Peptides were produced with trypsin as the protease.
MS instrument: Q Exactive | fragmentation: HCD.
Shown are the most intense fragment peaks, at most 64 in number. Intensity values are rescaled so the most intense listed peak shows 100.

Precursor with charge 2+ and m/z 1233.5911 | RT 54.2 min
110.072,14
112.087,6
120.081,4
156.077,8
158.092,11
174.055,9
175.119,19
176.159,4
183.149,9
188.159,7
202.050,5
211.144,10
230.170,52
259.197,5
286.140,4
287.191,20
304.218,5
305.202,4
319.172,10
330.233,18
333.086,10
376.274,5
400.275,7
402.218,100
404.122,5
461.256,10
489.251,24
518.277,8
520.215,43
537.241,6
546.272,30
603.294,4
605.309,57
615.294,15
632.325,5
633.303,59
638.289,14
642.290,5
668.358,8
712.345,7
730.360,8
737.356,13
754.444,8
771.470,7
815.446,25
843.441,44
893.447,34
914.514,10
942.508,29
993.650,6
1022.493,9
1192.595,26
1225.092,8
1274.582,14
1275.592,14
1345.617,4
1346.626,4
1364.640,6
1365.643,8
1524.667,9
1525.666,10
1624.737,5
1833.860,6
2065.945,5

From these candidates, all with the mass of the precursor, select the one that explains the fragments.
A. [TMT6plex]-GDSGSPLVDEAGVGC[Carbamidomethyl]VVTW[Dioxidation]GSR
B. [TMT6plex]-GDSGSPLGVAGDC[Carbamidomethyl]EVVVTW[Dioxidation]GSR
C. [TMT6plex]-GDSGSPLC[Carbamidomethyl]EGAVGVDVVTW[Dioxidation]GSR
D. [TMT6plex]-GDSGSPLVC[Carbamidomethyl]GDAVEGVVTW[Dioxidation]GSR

[TMT6plex]-GDSGSPLVC[Carbamidomethyl]GDAVEGVVTW[Dioxidation]GSR, option D. Matched b and y ions stand at 15 for A, 13 for B, 13 for C and 20 for D.

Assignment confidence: highly likely, 90%
Annotation: imm. R-NH3 at 112.087; y1-NH3 at 158.092; y1 at 175.119; internal PL-CO at 183.149; internal PL at 211.144; tag ion at 230.170; a1 at 259.197; internal DAV at 286.140; b1 at 287.191; y3 at 319.172; internal C[Carbamidomethyl]GD at 333.086; b2 at 402.218; internal C[Carbamidomethyl]GDA at 404.122; a3 at 461.256; b3 at 489.251; a4 at 518.277; y4-NH3 at 520.215; y4 at 537.241; b4 at 546.272; a5 at 605.309; b5-H2O at 615.294; b5 at 633.303; y5 at 638.289; internal PLVC[Carbamidomethyl]GD at 642.290; b6-H2O at 712.345; b6 at 730.360; y6 at 737.356; a7 at 815.446; b7 at 843.441; y8 at 893.447; a8 at 914.514; b8 at 942.508; y9 at 1022.493; y11 at 1192.595; b11 at 1274.582; b11 isotope at 1275.592; b12 at 1345.617; y13-H2O at 1346.626; y13 at 1364.640; y13 isotope at 1365.643; y14 at 1524.667; y14 isotope at 1525.666